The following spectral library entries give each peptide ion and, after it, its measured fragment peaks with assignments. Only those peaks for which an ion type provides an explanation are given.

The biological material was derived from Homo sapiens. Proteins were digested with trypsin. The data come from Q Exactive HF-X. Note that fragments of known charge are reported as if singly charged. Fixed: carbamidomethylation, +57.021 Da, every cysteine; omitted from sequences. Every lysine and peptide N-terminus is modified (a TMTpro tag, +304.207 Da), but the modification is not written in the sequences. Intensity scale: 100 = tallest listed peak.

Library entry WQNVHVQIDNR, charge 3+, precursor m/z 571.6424
<110.072, 100> <immonium H>
<112.087, 4> <immonium R-NH3>
<158.093, 5> <y1-NH3>
<159.092, 10> <immonium W>
<175.119, 19> <y1>
<209.140, 12> <int(VH-CO)>
<228.134, 6> <int(VQ)>
<237.135, 11> <int(VH)>
<272.136, 19> <y2-NH3>
<289.162, 72> <y2>
<305.214, 8> <intact tag>
<404.189, 5> <y3>
<463.299, 5> <a1>
<491.295, 18> <b1>
<517.274, 5> <y4>
<591.358, 5> <a2>
<619.354, 23> <b2>
<627.322, 4> <y5-H2O>
<628.305, 5> <y5-NH3>
<645.332, 22> <y5>
<705.402, 5> <a3>
<733.397, 48> <b3>
<744.401, 30> <y6>
<804.471, 9> <a4>
<832.465, 25> <b4>
<881.460, 27> <y7>
<969.524, 10> <b5>
<980.527, 5> <y8>
<1094.571, 6> <y9>
<1222.629, 4> <y10>
Estimated confidence: high, 99%

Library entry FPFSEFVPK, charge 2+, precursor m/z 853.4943
<120.081, 13> <immonium F>
<217.134, 7> <int(PF-CO)>
<245.129, 5> <int(PF)>
<305.214, 26> <intact tag>
<332.161, 6> <int(PFS)>
<364.150, 4> <int(FSE)>
<424.289, 30> <a1>
<451.321, 21> <y1>
<452.284, 58> <b1>
<461.204, 10> <int(PFSE)>
<548.374, 100> <y2>
<608.272, 11> <int(PFSEF)>
<647.443, 8> <y3>
<696.406, 6> <b3>
<707.341, 4> <int(PFSEFV)>
<783.441, 4> <b4>
<912.481, 17> <b5>
<1031.554, 6> <a6>
<1059.550, 19> <b6>
<1130.623, 4> <a7>
<1158.618, 11> <b7>
<1254.709, 6> <y8>
<1705.994, 5> <p>
Estimated confidence: high, 99%

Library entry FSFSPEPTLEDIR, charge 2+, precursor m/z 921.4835
<120.081, 7> <immonium F>
<158.092, 4> <y1-NH3>
<175.119, 27> <y1>
<271.176, 5> <y2-NH3>
<288.203, 100> <y2>
<305.214, 17> <intact tag>
<403.230, 6> <y3>
<424.288, 8> <a1>
<452.283, 16> <b1>
<539.316, 9> <b2>
<556.262, 9> <int(PTLED)>
<658.387, 5> <a3>
<686.384, 7> <b3>
<773.416, 15> <b4>
<843.457, 27> <y7>
<999.513, 12> <b6>
<1069.554, 14> <y9>
<1156.585, 9> <y10>
<1303.651, 5> <y11>
<1390.687, 12> <y12>
<1554.763, 4> <b11>
<1841.954, 28> <p>
Estimated confidence: high, 99%

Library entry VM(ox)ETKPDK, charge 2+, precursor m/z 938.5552
<305.214, 39> <intact tag>
<376.288, 49> <a1>
<404.283, 49> <b1>
<451.320, 89> <y1>
<616.367, 10> <b3-CH4SO>
<717.411, 9> <b4-CH4SO>
<746.438, 10> <int(TKPD)>
<1095.703, 21> <y4>
<1149.714, 53> <b5-CH4SO>
<1196.752, 17> <y5>
<1213.714, 16> <b5>
<1325.794, 100> <y6>
<1361.796, 42> <b7-CH4SO>
<1408.831, 30> <y7-CH4SO>
Estimated confidence: high, 99%

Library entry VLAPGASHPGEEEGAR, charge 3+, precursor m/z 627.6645
<110.072, 78> <immonium H>
<155.082, 8> <int(PG)>
<158.093, 3> <y1-NH3>
<175.119, 11> <y1>
<197.103, 6> <int(SH-CO)>
<225.098, 4> <int(SH)>
<226.119, 5> <int(APG)>
<235.119, 3> <int(HP)>
<284.124, 4> <int(PGE)>
<303.178, 11> <y3>
<305.214, 3> <intact tag>
<313.151, 3> <int(PGAS)>
<376.288, 6> <a1>
<404.283, 20> <b1>
<413.167, 4> <int(PGEE)>
<432.220, 7> <y4>
<450.210, 3> <int(PGASH)>
<517.368, 26> <b2>
<561.263, 7> <y5>
<588.405, 53> <b3>
<690.305, 3> <y6>
<742.479, 12> <b5>
<747.327, 17> <y7>
<785.521, 3> <a6>
<813.516, 9> <b6>
<827.354, 5> <y8-NH3>
<844.380, 100> <y8>
<882.538, 9> <b7-H2O>
<900.549, 14> <b7>
<963.427, 5> <y9-H2O>
<981.439, 6> <y9>
<1068.471, 4> <y10>
<1196.529, 4> <y12>
<1293.582, 21> <y13>
<1364.620, 4> <y14>
<1477.704, 3> <y15>
<1880.980, 3> <p>
Estimated confidence: high, 99%

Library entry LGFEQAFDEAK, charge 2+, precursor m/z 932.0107
<120.081, 13> <immonium F>
<305.214, 64> <intact tag>
<390.304, 49> <a1>
<418.299, 100> <b1>
<451.320, 75> <y1>
<475.321, 40> <b2>
<522.358, 48> <y2>
<594.394, 28> <a3>
<622.389, 35> <b3>
<633.389, 12> <y3-H2O>
<651.401, 51> <y3>
<723.438, 15> <a4>
<751.432, 50> <b4>
<766.428, 35> <y4>
<851.497, 11> <a5>
<879.490, 66> <b5>
<913.496, 39> <y5>
<950.528, 45> <b6>
<984.533, 30> <y6>
<1095.566, 14> <y7-NH3>
<1097.597, 20> <b7>
<1112.592, 14> <y7>
<1212.623, 53> <b8>
<1241.636, 10> <y8>
<1341.667, 29> <b9>
<1412.700, 18> <b10>
<1445.725, 26> <y10>
<1863.018, 55> <p>
Estimated confidence: high, 99%